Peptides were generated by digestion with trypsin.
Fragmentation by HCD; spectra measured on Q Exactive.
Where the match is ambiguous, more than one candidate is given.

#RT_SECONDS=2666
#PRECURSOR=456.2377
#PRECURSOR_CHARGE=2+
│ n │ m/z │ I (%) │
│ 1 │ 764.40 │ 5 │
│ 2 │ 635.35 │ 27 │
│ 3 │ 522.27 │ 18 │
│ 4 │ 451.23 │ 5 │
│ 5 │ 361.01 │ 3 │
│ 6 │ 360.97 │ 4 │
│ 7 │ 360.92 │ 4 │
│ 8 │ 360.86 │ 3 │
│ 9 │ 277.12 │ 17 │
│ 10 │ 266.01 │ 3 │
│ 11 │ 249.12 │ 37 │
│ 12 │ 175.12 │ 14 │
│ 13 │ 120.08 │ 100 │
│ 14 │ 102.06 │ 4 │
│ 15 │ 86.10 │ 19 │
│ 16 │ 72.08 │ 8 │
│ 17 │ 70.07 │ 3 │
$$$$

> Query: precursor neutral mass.
The m/z less the proton mass (1.00728), all multiplied by 2, is 910.461 Da.

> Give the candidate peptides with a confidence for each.
  FELAFER	high, 99%

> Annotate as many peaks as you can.
86.10	imm. L/I
102.06	imm. E
120.08	imm. F
175.12	y1
249.12	a2
277.12	b2
451.23	y3
522.27	y4
635.35	y5
764.40	y6

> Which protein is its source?
Uncharacterized protein (DDB_G0293724, Q54BI8), residues 160 to 166.

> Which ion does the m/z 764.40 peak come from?
m/z 764.40 corresponds to y6, i.e. the last 6 residues (ELAFER), charge 1+.

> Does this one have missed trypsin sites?
Missed cleavages: none.